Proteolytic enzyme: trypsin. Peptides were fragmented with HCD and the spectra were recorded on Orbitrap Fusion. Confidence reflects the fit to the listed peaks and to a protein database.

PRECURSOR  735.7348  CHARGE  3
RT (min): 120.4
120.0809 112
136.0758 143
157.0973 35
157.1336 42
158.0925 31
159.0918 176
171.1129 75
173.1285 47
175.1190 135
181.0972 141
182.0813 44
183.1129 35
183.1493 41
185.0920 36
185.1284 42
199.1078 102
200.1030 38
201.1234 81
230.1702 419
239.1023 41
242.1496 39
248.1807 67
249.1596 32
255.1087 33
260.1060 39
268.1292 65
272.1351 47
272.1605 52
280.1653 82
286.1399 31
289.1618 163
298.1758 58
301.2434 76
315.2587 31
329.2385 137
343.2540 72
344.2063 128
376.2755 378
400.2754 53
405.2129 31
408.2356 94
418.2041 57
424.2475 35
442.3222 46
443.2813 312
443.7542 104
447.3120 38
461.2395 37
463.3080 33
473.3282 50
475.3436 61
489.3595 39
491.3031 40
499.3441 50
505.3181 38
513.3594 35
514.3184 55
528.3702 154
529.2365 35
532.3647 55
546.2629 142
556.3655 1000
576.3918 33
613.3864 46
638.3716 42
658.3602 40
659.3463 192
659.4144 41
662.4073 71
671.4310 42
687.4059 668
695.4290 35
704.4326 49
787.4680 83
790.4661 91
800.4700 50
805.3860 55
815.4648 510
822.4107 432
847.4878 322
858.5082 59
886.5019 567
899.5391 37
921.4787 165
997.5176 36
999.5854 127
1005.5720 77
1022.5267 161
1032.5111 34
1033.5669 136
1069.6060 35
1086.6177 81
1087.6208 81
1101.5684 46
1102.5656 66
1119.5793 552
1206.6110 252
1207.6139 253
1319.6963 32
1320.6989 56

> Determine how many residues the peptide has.
It has 17 residues.

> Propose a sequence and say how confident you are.
* [TMT6plex]-VNLMQALSPTVYLQENR	99%

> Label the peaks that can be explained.
y_1 at 175.1190 | y_2 at 289.1618 | y_3 at 418.2041 | y_4 at 546.2629 | y_5 at 659.3463 | y_6 at 822.4107 | y_7 at 921.4787 | y_7++ at 461.2395 | y_8 at 1022.5267 | y_9 at 1119.5793 | y_10 at 1206.6110 | y_11 at 1319.6963 | b_1 at 329.2385 | b_2 at 443.2813 | b_3 at 556.3655 | b_4 at 687.4059 | b_5 at 815.4648 | b_6 at 886.5019 | b_7 at 999.5854 | b_8 at 1086.6177 | y_1-NH3 at 158.0925 | y_2-NH3 at 272.1351 | y_4-NH3 at 529.2365 | y_6-NH3 at 805.3860 | y_9-H2O at 1101.5684 | a_1 at 301.2434 | a_3 at 528.3702 | a_4 at 659.4144 | a_5 at 787.4680 | a_6 at 858.5082 | int SP-CO at 157.0973 | int AL-CO at 157.1336 | int PT-CO at 171.1129 | int LS-CO at 173.1285 | int PT-H2O at 181.0972 | int LS-H2O at 183.1129 | int SP at 185.0920 | int AL at 185.1284 | int PT at 199.1078 | int QA at 200.1030 | int LS at 201.1234 | int LQ at 242.1496 | int MQ at 260.1060 | int SPT-H2O at 268.1292 | int ALS at 272.1605 | int LSP-H2O at 280.1653 | int SPT at 286.1399 | int LSP at 298.1758 | int YLQ at 405.2129 | Y immonium at 136.0758 | intact tag at 230.1702 | b_8 M+1 at 1087.6208 | y_10 M+1 at 1207.6139

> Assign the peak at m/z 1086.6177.
The ion b_8 gives the peak at m/z 1086.6177; it corresponds to the first 8 residues (VNLMQALS), charge 1+.